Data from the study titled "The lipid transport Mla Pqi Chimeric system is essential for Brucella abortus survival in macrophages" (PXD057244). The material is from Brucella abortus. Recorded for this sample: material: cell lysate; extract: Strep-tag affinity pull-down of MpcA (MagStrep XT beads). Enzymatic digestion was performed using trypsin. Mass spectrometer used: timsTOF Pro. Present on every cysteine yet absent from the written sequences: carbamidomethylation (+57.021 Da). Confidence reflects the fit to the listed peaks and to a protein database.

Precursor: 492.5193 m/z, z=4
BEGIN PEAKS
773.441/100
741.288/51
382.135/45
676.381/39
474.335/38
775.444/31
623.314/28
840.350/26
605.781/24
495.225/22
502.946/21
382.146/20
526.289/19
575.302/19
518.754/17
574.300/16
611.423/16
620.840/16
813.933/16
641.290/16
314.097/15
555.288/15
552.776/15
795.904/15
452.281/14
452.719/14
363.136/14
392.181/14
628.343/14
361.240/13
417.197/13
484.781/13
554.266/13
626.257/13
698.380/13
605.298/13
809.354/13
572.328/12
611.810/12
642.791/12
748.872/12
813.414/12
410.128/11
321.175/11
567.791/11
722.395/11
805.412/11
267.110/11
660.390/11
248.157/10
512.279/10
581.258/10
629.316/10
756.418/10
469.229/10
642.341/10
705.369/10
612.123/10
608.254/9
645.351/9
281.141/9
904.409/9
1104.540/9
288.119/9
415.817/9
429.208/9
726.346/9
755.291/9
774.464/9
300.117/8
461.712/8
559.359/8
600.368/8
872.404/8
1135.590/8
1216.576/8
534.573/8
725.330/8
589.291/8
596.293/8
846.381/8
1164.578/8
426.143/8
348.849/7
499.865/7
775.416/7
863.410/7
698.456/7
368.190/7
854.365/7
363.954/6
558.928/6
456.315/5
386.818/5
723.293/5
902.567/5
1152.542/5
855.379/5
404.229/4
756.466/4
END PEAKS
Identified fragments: {"248.157": "y2", "361.240": "y3", "456.315": "y4-18", "474.335": "y4", "572.328": "y5-17", "589.291": "b10-17^2", "620.840": "y11-18^2", "676.381": "y6", "698.380": "y12^2", "756.418": "y7-17", "773.441": "y7"}
Rank 1: IVEMVHEDLKPSDILTK
Chance of being right: 90%
PTMs: none
Formula: C87H147N21O28S
Theoretical neutral mass: 1966.0445 Da
Explained intensity: 20%
Bonds covered: 6 of 16
Protein match: Dehydratase, IlvD/Edd family (BruAb2_0293, Q579F7)
Protein positions: 248-264
Precursor neutral mass: 1966.048 Da
Residues the ladder does not order: I1-V5, H6-K10, S12-D13, T16-K17